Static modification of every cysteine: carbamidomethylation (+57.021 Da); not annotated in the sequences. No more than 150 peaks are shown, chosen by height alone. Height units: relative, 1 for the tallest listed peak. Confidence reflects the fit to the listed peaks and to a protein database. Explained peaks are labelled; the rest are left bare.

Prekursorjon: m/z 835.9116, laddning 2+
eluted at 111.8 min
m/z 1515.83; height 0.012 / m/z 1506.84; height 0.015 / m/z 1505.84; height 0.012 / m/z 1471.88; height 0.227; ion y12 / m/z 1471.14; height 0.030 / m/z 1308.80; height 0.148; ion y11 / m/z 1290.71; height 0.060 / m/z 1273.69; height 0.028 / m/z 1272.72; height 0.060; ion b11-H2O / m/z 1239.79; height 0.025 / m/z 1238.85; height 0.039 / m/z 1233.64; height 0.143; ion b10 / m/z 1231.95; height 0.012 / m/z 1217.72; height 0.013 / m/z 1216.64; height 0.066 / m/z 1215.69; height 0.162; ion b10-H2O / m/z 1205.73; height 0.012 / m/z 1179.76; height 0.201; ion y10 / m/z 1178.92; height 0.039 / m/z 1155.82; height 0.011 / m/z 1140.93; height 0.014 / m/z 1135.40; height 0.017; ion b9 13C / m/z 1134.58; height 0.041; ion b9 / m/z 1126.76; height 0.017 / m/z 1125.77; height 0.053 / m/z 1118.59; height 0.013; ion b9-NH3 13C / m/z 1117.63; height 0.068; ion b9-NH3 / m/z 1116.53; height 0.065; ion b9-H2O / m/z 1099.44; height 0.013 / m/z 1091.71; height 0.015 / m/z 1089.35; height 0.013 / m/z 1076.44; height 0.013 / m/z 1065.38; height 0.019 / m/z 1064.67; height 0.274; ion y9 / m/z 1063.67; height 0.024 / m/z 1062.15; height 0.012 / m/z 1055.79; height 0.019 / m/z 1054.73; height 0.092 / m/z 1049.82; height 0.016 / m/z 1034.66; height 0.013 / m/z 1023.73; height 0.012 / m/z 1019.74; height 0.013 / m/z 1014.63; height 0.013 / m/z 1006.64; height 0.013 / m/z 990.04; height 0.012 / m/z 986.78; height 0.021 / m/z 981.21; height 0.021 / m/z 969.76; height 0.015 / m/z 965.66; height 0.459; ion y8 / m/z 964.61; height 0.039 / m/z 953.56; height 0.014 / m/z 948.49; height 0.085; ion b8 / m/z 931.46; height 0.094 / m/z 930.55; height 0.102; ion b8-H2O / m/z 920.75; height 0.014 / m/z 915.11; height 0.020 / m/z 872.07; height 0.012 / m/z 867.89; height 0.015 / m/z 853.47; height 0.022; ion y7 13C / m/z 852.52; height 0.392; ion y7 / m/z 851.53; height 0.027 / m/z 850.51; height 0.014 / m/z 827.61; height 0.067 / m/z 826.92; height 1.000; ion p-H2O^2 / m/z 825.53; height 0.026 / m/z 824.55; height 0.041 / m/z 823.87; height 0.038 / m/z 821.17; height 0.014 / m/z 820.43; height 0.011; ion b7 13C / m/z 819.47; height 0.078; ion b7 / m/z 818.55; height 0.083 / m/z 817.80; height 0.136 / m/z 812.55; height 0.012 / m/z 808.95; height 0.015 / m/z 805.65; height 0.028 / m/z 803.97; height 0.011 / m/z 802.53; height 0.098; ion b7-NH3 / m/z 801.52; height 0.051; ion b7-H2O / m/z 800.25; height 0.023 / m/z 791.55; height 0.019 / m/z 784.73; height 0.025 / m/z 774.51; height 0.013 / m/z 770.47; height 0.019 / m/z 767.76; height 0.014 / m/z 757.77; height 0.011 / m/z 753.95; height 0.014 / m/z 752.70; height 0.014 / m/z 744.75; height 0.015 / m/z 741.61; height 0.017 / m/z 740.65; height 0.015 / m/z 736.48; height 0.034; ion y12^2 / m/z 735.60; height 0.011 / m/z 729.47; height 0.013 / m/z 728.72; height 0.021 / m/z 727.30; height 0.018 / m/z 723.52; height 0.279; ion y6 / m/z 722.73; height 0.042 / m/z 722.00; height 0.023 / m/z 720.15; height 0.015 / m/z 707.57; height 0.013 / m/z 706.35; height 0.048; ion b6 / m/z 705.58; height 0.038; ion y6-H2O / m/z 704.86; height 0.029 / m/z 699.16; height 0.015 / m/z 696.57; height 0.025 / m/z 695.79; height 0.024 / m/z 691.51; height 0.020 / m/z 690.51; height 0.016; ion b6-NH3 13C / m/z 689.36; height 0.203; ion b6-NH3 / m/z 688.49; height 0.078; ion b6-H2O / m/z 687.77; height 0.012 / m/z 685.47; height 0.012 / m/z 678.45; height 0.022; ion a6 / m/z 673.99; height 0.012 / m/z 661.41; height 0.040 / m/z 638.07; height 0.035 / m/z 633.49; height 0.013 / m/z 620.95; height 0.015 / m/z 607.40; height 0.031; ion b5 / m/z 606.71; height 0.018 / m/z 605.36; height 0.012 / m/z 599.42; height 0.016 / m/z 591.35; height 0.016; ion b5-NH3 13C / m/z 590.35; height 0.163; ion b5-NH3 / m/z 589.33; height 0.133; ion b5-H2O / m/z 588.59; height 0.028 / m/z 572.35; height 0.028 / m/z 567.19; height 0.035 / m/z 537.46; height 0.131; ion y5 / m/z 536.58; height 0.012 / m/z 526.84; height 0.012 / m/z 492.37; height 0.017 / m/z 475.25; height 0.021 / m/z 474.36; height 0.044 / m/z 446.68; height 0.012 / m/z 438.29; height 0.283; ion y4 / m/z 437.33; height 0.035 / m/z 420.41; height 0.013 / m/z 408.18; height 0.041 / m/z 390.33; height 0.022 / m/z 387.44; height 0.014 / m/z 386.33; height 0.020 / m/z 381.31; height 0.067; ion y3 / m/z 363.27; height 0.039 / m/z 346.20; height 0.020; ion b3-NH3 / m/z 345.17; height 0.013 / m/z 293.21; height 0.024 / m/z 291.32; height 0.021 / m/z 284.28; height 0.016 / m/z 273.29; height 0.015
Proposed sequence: QAYEDVIEWVGPK[Label:13C(6)15N(2)]E (very strong, 99%)
Mods: a heavy SILAC label on K13
Calculated monoisotopic mass: 1669.8079 Da
Error: +0.4 ppm
Cleavages seen: 10 of 13
Species: Staphylococcus aureus
Residues the ladder does not order: Q1-A2, P12-E14

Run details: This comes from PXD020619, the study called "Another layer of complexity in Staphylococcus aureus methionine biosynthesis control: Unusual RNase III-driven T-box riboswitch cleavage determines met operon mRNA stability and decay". Taxonomy: Staphylococcus aureus subsp. aureus str. Newman. Digestion enzyme: trypsin. Acquired with CID fragmentation. Fragment masses are of low resolution, good to about 0.5 m/z.